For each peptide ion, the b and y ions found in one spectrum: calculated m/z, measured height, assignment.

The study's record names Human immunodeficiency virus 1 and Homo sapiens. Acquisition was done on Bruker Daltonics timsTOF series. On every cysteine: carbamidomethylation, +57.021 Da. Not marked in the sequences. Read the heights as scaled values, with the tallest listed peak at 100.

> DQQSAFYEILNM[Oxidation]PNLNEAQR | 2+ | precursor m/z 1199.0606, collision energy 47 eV
303.1775 36 y2+
372.1514 21 b3+
374.2146 87 y3+
459.1834 29 b4+
503.2572 28 y4+
530.2205 36 b5+
617.3002 42 y5+
677.2889 100 b6+
730.3842 19 y6+
840.3522 40 b7+
844.4272 21 y7+
941.4799 96 y8+
969.3948 24 b8+
1082.4789 33 b9+
1195.5630 49 b10+
1202.5582 24 y10+
1309.6060 26 b11+
1456.6414 22 b12+

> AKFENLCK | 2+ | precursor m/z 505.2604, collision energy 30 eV
307.1435 23 y2+
347.2078 36 b3+
420.2275 67 y3+
476.2504 43 b4+
534.2704 43 y4+
663.3130 100 y5+
810.3815 74 y6+
938.4764 27 y7+

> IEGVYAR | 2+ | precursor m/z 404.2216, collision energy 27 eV
243.1339 35 b2+
246.1561 44 y2+
409.2194 81 y3+
508.2878 34 y4+
565.3093 81 y5+
694.3519 100 y6+

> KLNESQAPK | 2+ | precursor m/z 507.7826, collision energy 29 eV
244.1656 43 y2+
315.2027 38 y3+
356.2292 33 b3+
443.2613 35 y4+
485.2718 39 b4+
530.2933 89 y5+
572.3038 50 b5+
659.3359 32 y6+
700.3624 36 b6+
771.3995 58 b7+
773.3788 100 y7+
868.4523 62 b8+
886.4629 42 y8+

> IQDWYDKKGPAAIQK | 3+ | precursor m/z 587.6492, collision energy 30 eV
242.1499 56 b2+
314.1949 78 y6++
357.1768 66 b3+
388.2554 52 y3+
459.2926 39 y4+
470.8005 67 y9++
528.3140 37 y10++
539.2719 39 b8++
543.2562 28 b4+
609.8457 55 y11++
627.3824 41 y6+
684.4039 42 y7+
687.3461 100 b12++
702.8853 77 y12++
760.3988 69 y13++
807.9174 29 b14++
812.4988 52 y8+
824.4281 59 y14++
1373.6848 38 b12+

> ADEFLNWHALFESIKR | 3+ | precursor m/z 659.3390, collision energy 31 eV
316.1139 39 b3+
390.2242 54 y6++
463.1823 37 b4+
503.3300 35 y4+
550.8142 94 y9++
576.2664 86 b5+
632.3726 35 y5+
643.8538 29 y10++
690.3093 33 b6+
700.8753 68 y11++
757.4174 100 y12++
779.4410 67 y6+
830.9515 35 y13++
892.5251 37 y7+
895.4728 88 y14++
952.9863 52 y15++
963.5622 64 y8+
1084.4846 63 b9+
1100.6211 36 y9+
1286.7004 36 y10+

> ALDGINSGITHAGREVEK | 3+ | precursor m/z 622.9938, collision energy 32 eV
357.1768 63 b4+
463.2462 64 y8++
504.2664 36 y4+
513.7700 32 y9++
570.3120 67 y10++
575.7962 92 b12++
604.3069 25 b13++
642.3387 49 y12++
699.3602 40 y13++
717.3890 40 y6+
728.3574 35 b8+
755.9023 100 y14++
784.4130 61 y15++
788.4261 71 y7+
841.9265 75 y16++
860.9343 47 b17++
925.4850 40 y8+
1026.5327 24 y9+
1139.6167 47 y10+

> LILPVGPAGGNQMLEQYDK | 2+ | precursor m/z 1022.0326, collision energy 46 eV
227.1754 51 b2+
262.1397 82 y2+
340.2595 100 b3+
425.2031 51 y3+
437.3122 90 b4+
536.3807 71 b5+
553.2617 57 y4+
593.4021 82 b6+
682.3043 62 y5+
761.4920 43 b8+
795.3883 59 y6+
1054.4874 46 y8+
1450.6631 46 y13+
1490.8036 54 b15+
1606.7529 82 y15+

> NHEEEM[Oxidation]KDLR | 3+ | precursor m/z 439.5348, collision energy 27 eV
252.1091 43 b2+
288.2030 49 y2+
339.6838 100 y5++
403.2299 55 y3+
510.1943 42 b4+
515.2007 40 b8++
531.3250 70 y4+
533.2477 61 y8++
601.7772 65 y9++
639.2369 60 b5+
678.3604 47 y5+

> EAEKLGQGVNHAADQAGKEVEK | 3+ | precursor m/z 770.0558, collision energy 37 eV
330.1296 81 b3+
375.2238 47 y3+
571.3086 73 b5+
573.2935 79 y11++
582.2938 100 b11++
617.8124 66 b12++
641.8229 100 y12++
653.3309 68 b13++
710.8444 81 b14++
760.4199 50 y7+
774.8737 56 b15++
838.9030 77 b17++
869.4294 63 y17++
925.9714 61 y18++
990.0189 79 y19++
1003.5055 84 y9+
1017.0060 63 b20++
1054.5402 63 y20++
1074.5426 40 y10+

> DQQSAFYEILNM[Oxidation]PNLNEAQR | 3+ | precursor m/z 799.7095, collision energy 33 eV
244.0928 22 b2+
303.1775 24 y2+
372.1514 38 b3+
374.2146 22 y3+
459.1834 26 b4+
471.2436 100 y8++
503.2572 32 y4+
530.2205 35 b5+
544.7613 32 y9++
601.7828 20 y10++
617.3002 54 y5+
658.3248 29 y11++
677.2889 34 b6+
714.8668 26 y12++
730.3842 20 y6+
779.3881 17 y13++
840.3522 26 b7+
844.4272 23 y7+
860.9198 29 y14++
934.4540 21 y15++
941.4799 44 y8+
969.3948 25 b8+
969.9725 17 y16++
1013.4886 16 y17++
1077.5178 24 y18++
1082.4789 20 b9+
1088.5153 17 y9+
1141.5471 45 y19++
1195.5630 14 b10+
1202.5582 13 y10+

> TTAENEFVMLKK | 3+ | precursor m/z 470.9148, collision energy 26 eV
203.1026 46 b2+
275.2078 88 y2+
309.7040 100 y5++
388.2918 71 y3+
403.1823 48 b4+
504.7810 71 y8++
519.3323 68 y4+
604.8208 54 y10++
618.4008 34 y5+
646.2679 57 b6+
765.4691 48 y6+
894.5117 38 y7+
1008.5547 60 y8+
1208.6344 67 y10+

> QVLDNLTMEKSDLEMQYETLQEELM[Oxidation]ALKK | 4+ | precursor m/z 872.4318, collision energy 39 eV
228.1343 70 b2+
275.2078 76 y2+
341.2183 46 b3+
456.2453 42 b4+
459.3289 75 y4+
553.2997 72 y9++
570.2882 66 b5+
606.3643 62 y5+
609.8417 69 y10++
660.3656 38 y11++
683.3723 58 b6+
719.4484 46 y6+
724.8869 52 y12++
784.4199 52 b7+
806.4186 42 y13++
808.8954 100 b14++
848.4910 56 y7+
870.4479 61 y14++
874.4157 52 b15++
935.9681 65 y15++
938.4450 39 b16++
977.5336 65 y8+
1000.4894 93 y16++
1044.5031 75 b9+
1057.0314 70 y17++
1084.4979 55 b18++
1105.5922 94 y9+
1114.5449 45 y18++
1158.0609 51 y19++
1319.7239 59 y11+

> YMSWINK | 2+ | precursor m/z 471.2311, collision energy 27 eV
261.1557 50 y2+
295.1111 52 b2+
374.2398 54 y3+
382.1431 24 b3+
560.3191 100 y4+
568.2224 32 b4+
647.3511 56 y5+
681.3065 24 b5+
778.3916 81 y6+